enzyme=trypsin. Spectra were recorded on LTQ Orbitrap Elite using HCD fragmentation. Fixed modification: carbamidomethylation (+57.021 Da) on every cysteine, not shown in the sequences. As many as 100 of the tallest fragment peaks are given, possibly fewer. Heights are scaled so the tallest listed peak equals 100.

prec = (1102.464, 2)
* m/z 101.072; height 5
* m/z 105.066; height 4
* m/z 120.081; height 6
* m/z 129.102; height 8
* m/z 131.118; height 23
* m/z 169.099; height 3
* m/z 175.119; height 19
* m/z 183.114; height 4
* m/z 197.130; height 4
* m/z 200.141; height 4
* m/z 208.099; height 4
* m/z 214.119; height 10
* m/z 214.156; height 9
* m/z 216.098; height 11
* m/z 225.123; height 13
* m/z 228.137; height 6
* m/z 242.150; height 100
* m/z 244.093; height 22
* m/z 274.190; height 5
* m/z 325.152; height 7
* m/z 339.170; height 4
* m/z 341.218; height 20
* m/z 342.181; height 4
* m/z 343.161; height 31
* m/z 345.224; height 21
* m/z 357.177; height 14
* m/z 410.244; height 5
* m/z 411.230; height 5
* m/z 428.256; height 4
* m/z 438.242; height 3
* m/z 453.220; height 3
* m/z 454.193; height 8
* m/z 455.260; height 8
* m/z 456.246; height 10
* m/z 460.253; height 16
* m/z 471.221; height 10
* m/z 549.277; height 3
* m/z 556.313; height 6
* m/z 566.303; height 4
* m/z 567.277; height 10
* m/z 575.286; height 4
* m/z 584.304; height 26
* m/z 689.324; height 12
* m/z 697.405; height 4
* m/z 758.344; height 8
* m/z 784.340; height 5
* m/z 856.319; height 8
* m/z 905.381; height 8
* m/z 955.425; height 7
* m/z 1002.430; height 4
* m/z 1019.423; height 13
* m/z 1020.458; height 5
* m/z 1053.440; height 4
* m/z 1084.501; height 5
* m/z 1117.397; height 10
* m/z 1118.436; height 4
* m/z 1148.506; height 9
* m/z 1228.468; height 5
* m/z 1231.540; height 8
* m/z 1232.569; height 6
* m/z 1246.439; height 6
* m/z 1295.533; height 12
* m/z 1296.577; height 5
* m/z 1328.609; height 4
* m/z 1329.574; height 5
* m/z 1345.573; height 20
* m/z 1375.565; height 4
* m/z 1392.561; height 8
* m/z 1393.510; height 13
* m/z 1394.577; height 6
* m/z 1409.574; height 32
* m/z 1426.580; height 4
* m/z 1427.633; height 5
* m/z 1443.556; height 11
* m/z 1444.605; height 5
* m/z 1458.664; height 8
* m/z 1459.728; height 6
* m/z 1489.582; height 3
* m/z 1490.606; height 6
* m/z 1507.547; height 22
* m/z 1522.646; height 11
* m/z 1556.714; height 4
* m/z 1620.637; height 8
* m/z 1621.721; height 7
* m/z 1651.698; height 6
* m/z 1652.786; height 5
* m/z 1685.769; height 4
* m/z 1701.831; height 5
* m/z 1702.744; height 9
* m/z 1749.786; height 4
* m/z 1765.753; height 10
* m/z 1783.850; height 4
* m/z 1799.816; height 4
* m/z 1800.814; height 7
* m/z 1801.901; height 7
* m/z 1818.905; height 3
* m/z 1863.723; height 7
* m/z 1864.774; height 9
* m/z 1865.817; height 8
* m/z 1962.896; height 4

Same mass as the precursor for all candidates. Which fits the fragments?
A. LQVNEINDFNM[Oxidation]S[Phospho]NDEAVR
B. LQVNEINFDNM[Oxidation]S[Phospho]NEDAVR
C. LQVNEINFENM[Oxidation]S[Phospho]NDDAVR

Answer: C
The b and y ion matches total 11 for A, 13 for B and 16 for C.

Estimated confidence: almost certain
Fragment matches: {"immonium Q": 101.072, "immonium F": 120.081, "y1": 175.119, "internal-VN": 214.119, "a2": 214.156, "internal-NE-28": 216.098, "b2-17": 225.123, "b2": 242.150, "internal-NE": 244.093, "y2": 274.190, "internal-VNE-18": 325.152, "b3": 341.218, "internal-VNE": 343.161, "y3": 345.224, "internal-NEI": 357.177, "b4": 455.260, "internal-VNEI": 456.246, "y4": 460.253, "internal-QVNE": 471.221, "a5": 556.313, "b5-17": 567.277, "b5": 584.304, "y6": 689.324, "y7-98": 758.344, "y7": 856.319, "y8-98": 905.381, "y9-98": 1019.423, "y9": 1117.397, "y10": 1246.439, "y11-98": 1295.533, "y11": 1393.510, "y12-98": 1409.574, "y12-64": 1443.556, "y12": 1507.547, "y13-98": 1522.646, "y13": 1620.637, "y14-98": 1651.698, "y15-98": 1765.753, "y15": 1863.723}